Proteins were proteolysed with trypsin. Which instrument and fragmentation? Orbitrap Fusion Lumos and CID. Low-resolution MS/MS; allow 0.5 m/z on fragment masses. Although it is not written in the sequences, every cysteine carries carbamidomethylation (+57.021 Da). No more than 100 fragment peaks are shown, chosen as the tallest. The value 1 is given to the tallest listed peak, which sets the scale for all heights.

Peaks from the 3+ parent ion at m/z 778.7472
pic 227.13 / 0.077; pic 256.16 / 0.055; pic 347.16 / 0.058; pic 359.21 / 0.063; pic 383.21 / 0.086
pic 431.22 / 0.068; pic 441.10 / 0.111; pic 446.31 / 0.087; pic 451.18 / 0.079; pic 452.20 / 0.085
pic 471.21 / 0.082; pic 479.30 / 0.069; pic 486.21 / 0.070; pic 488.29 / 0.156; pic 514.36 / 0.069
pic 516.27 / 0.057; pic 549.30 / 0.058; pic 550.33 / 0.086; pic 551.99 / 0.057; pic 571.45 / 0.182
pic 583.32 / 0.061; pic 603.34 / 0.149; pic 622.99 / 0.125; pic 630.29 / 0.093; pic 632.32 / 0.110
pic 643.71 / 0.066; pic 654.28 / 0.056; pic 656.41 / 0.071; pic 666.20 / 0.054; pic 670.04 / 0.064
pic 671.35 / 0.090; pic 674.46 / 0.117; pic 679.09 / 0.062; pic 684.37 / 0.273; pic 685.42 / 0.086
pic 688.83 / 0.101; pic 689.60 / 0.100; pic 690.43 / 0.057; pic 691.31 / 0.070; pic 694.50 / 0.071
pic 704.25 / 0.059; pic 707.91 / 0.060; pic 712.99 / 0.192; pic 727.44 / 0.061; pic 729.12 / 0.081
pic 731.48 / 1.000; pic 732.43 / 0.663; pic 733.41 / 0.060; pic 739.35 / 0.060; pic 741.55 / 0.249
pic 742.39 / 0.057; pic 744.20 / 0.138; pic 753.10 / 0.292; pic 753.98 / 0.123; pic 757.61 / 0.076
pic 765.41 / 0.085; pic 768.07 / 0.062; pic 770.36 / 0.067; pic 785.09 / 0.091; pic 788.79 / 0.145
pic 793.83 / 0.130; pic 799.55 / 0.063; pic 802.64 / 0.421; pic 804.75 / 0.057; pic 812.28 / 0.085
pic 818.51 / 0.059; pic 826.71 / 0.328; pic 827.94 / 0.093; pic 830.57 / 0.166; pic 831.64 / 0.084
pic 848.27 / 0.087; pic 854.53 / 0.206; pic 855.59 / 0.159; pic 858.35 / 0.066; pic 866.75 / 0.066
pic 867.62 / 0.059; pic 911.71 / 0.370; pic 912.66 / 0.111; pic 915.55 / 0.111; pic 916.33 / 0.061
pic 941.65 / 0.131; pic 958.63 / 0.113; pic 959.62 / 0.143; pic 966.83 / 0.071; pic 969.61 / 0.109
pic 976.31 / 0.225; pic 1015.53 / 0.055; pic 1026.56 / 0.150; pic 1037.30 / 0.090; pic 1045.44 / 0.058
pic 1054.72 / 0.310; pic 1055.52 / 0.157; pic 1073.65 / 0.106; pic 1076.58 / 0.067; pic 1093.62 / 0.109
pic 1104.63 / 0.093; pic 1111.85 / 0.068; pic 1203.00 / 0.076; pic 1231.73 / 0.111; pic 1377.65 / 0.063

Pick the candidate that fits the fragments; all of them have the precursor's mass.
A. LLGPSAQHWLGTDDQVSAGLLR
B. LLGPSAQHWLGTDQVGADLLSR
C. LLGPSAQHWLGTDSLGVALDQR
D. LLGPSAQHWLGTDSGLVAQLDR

B

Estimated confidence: very strong, 99%
Ions assigned:
m/z 227.13: b2
m/z 256.16: a3
m/z 488.29: y4
m/z 603.34: y5
m/z 656.41: y6-H2O
m/z 674.46: y6
m/z 688.83: b13 2+
m/z 731.48: y7
m/z 753.10: b14 2+
m/z 802.64: b15 2+
m/z 830.57: y8
m/z 831.64: y8 isotope
m/z 866.75: b17 2+
m/z 958.63: y9
m/z 1037.30: b20 2+
m/z 1054.72: y20 2+
m/z 1073.65: y10
m/z 1231.73: y12